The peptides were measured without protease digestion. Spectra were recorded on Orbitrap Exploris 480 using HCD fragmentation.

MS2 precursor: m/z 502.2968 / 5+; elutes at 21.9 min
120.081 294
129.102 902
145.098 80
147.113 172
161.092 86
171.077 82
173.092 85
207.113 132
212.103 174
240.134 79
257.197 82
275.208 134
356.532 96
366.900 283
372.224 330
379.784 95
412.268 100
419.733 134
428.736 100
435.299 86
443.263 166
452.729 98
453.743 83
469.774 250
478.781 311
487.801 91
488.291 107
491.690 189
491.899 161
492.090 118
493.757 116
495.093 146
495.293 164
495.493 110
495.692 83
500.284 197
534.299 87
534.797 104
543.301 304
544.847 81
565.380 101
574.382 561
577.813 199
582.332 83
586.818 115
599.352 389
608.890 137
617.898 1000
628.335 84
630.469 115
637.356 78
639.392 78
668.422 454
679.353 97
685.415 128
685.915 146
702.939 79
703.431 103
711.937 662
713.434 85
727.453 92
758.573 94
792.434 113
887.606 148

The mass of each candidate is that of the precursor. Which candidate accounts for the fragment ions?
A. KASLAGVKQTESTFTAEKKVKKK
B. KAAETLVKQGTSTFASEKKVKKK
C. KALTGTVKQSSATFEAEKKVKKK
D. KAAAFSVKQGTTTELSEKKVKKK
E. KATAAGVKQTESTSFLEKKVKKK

The answer is KATAAGVKQTESTSFLEKKVKKK, option E.

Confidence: 99%
Labelled peaks: Imm-F 120.081 | y1-H2O 129.102 | int. AT-CO 145.098 | y1 147.113 | int. AT 173.092 | y2-H2O 257.197 | y2 275.208 | b4 372.224 | y6(2+) 379.784 | y10(3+) 412.268 | y7-H2O(2+) 435.299 | b5 443.263 | b10-H2O(2+) 469.774 | b10(2+) 478.781 | b6 500.284 | b11-H2O(2+) 534.299 | b11-H2O(2+) isotope 534.797 | b11(2+) 543.301 | y9-H2O(2+) 565.380 | y9(2+) 574.382 | b12-H2O(2+) 577.813 | b12(2+) 586.818 | b7 599.352 | y10-H2O(2+) 608.890 | y10(2+) 617.898 | b13-H2O(2+) 628.335 | y5 630.469 | y11(2+) 668.422 | y12-H2O(2+) 702.939 | y12-NH3(2+) 703.431 | y12(2+) 711.937 | b8 727.453 | y7 887.606